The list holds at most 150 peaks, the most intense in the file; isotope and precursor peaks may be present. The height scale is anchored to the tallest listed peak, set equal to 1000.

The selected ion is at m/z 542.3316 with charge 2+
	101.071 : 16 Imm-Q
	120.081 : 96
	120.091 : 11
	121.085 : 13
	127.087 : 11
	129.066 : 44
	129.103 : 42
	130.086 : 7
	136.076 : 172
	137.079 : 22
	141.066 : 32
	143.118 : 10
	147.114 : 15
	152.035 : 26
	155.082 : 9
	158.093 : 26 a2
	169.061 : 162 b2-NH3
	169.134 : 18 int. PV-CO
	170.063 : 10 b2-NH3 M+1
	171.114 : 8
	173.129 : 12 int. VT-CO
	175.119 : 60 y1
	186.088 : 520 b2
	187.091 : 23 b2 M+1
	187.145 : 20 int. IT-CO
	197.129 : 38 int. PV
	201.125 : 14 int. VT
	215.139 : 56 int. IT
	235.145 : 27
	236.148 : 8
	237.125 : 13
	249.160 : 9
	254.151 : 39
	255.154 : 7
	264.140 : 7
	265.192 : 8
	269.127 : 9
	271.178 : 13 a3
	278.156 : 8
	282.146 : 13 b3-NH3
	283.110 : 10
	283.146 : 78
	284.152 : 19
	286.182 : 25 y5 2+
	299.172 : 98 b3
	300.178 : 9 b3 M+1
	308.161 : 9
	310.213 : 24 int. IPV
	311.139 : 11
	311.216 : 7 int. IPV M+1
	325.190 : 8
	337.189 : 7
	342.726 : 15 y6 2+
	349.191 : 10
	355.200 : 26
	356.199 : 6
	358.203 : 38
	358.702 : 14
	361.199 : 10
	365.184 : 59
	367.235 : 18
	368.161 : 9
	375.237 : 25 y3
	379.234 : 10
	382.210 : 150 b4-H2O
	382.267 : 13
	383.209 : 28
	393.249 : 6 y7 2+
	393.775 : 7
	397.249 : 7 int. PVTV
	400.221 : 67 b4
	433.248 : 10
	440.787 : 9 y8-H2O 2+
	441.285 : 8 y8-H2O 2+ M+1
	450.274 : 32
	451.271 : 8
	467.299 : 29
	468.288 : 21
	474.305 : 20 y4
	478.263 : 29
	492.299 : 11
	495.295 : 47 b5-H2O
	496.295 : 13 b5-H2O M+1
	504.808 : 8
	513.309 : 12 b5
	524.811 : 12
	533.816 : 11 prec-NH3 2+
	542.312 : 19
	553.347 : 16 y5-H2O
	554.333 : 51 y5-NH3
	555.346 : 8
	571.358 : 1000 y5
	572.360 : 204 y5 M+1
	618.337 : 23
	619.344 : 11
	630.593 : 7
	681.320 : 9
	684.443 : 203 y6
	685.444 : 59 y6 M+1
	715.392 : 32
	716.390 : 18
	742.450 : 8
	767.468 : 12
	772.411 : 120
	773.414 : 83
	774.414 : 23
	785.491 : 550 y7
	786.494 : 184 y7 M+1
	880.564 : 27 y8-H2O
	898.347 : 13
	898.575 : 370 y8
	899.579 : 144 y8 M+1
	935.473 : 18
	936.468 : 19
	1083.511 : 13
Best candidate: GQITIPVTVR
Confidence in the match: 99%
Modified residues: none; Neutral mass: 1082.649 Da; Residues the ladder does not order: G1-Q2, T8-V9

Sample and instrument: The biological material was derived from Desulfofundulus sp. TPOSR. Proteolytic enzyme: trypsin. Instrument: Orbitrap Exploris 480 (fragmentation by HCD).